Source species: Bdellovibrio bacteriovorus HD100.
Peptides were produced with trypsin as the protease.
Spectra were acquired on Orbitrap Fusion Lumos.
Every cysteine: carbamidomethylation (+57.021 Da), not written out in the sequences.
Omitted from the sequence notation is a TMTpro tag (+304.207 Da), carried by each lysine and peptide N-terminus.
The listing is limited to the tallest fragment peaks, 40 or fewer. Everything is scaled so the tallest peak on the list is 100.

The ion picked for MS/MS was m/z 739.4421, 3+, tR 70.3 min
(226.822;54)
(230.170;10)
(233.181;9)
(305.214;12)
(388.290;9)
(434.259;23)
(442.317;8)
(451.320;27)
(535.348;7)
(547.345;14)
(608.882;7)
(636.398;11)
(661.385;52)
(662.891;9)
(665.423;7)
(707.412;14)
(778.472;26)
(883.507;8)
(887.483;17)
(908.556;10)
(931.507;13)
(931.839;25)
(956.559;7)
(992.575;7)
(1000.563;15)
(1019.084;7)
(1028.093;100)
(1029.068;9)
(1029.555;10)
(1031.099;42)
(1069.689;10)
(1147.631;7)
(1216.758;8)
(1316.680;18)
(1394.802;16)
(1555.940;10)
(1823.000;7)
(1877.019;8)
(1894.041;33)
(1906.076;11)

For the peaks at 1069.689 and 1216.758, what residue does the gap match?
Observed 147.069, residue mass 147.068, matched to phenylalanine (F).

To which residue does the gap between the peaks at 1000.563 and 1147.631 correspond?
The step is 147.068; phenylalanine (F) has residue mass 147.068 and matches it.

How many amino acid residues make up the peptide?
11 amino acid residues.

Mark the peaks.
305.214 -> intact tag, 434.259 -> b_1, 442.317 -> y_2^2, 451.320 -> y_1, 535.348 -> y_4^2, 547.345 -> b_2, 608.882 -> y_5^2, 661.385 -> b_3, 665.423 -> y_6^2, 778.472 -> y_8^2, 883.507 -> b_10^2, 887.483 -> b_5, 1000.563 -> b_6, 1069.689 -> y_4, 1147.631 -> b_7, 1216.758 -> y_5, 1316.680 -> b_9-NH3, 1555.940 -> y_8

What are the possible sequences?
ELNPELFGEKK (confidence 0.99)

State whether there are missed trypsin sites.
Yes, 1: after K10.

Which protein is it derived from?
Uncharacterized protein (Bd3261, Q6MIA5), residues 18 to 28.

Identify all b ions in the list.
b1, b2, b3, b5, b6, b7 and b10.